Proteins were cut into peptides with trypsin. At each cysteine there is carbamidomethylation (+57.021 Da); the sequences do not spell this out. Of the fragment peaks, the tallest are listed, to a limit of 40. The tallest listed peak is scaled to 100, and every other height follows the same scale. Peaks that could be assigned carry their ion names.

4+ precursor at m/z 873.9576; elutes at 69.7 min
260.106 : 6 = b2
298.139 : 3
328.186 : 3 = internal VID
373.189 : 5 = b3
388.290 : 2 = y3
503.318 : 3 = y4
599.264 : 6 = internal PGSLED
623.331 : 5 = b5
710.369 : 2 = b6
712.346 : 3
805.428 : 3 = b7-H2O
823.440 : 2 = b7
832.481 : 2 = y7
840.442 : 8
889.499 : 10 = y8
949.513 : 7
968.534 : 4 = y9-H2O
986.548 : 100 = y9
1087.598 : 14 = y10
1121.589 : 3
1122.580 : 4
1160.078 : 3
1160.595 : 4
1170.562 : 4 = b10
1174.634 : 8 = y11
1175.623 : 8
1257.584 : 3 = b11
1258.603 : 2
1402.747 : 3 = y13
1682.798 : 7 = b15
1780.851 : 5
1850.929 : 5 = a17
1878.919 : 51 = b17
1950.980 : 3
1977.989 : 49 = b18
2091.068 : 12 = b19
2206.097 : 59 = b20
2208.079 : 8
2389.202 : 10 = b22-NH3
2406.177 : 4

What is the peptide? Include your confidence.
VCIIHSLSMESPGRDPVVIDLSTPGSLEDLKK, 99%

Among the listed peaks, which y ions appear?
y3, y4, y7, y8, y9, y10, y11 and y13.